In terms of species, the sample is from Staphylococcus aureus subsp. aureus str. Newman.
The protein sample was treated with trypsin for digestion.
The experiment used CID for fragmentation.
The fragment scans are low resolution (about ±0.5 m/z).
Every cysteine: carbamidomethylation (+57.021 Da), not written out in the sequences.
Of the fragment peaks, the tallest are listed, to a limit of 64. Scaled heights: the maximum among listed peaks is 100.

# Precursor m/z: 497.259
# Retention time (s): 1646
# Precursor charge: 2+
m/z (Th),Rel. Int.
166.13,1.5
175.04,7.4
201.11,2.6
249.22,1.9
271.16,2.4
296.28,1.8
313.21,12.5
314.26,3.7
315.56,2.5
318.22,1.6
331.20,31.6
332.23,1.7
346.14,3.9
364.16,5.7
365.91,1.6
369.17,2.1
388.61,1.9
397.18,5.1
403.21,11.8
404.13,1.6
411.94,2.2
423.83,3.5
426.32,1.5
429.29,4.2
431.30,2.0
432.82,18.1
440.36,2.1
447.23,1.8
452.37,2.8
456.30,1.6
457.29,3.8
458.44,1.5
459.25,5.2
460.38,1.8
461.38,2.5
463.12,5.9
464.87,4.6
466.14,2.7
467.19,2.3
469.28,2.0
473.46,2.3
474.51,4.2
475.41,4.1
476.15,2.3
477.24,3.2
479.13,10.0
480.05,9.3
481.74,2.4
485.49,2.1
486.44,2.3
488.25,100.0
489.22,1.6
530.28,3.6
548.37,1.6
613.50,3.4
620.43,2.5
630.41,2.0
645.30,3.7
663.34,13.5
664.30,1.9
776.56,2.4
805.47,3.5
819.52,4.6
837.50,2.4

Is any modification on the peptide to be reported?
The answer is no.

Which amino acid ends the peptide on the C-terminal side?
Arginine (R)

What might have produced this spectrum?
EAYLADRR (99%)

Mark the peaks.
y(1) at 175.04 | b(2) at 201.11 | y(2)-H2O at 313.21 | y(2) at 331.20 | b(3)-H2O at 346.14 | b(3) at 364.16 | y(6)++ at 397.18 | y(3)-NH3 at 429.29 | y(7)++ at 432.82 | b(4)-H2O at 459.25 | b(4)-H2O isotope at 460.38 | b(4) at 477.24 | precursor-H2O++ at 488.25 | b(5)-H2O at 530.28 | y(5) at 630.41 | b(6)-H2O at 645.30 | b(6) at 663.34 | b(6) isotope at 664.30 | b(7) at 819.52

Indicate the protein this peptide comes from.
2,3-bisphosphoglycerate-dependent phosphoglycerate mutase (gpmA, A6QJQ5), residues 130 to 137.

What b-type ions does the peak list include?
b2, b3, b4, b6 and b7.

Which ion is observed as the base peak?
Assignment for m/z 488.25: precursor-H2O++, i.e. the whole peptide after loss of water.